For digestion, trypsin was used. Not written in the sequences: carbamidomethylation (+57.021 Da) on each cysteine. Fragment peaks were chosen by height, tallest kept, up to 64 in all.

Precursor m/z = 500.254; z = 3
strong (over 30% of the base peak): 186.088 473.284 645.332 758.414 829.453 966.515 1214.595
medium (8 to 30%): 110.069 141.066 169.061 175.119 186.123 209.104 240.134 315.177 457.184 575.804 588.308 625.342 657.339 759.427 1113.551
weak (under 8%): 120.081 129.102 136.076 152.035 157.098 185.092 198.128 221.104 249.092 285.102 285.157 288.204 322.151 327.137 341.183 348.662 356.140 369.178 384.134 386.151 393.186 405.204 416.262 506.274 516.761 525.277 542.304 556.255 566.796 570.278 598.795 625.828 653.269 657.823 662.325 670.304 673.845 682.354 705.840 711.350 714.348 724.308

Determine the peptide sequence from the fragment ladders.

Precursor at m/z 500.254 and 3+, hence neutral mass 1497.740 Da.

The y series goes from the C-terminus, and its starting value is water plus a proton (19.018):
y1 175.119: +156.101 = R
y2 288.204: +113.085 = L/I
y3 416.262: +128.058 = Q
y4 473.284: +57.022 = G
y5 588.308: +115.024 = perhaps D
y6 645.332: +57.024 = G
y7 758.414: +113.082 = L/I
y8 829.453: +71.039 = A
y9 966.515: +137.062 = H
y10 1113.551: +147.036 = M(+15.99)
y11 1214.595: +101.044 = T
From the end of the y ladder to the whole peptide (MH+): 284.15 = possibly Q + R

b ladder from the N-terminus, baseline proton = 1.007:
b2 186.088: +185.081 = possibly A + N, or G + Q
b3 285.157: +99.069 = V
b(n) 670.304: +385.147 = a stretch of undetermined residues

Putting the steps together: <gap 185.081>VTM[+15.9949]HALG<gap 115.024>GQLR. This is not a full sequence. Any L could be I.

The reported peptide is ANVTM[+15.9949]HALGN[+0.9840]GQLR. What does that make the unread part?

185.081: AN, 185.080 by calculation
115.024: N[+0.9840], 115.027 by calculation
The peptide's calculated mass is 1497.736 Da.

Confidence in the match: confident, 98%
Peak labels: [(110.069, "Imm-H"), (169.061, "b2-NH3"), (175.119, "y1"), (186.088, "b2"), (209.104, "internal HA"), (249.092, "internal TM[+15.9949]"), (285.102, "internal M[+15.9949]H"), (285.157, "b3"), (288.204, "y2"), (327.137, "b6-NH3²⁺"), (356.140, "internal M[+15.9949]HA"), (369.178, "b4-NH3"), (386.151, "internal TM[+15.9949]H"), (416.262, "y3"), (457.184, "internal TM[+15.9949]HA"), (473.284, "y4"), (588.308, "y5"), (598.795, "y11-H2O²⁺"), (625.342, "y12-CH4SO²⁺"), (645.332, "y6"), (653.269, "b6-NH3"), (657.339, "y12²⁺"), (670.304, "b6"), (705.840, "y13-NH3²⁺"), (724.308, "b7-NH3"), (758.414, "y7"), (829.453, "y8"), (966.515, "y9"), (1113.551, "y10"), (1214.595, "y11")]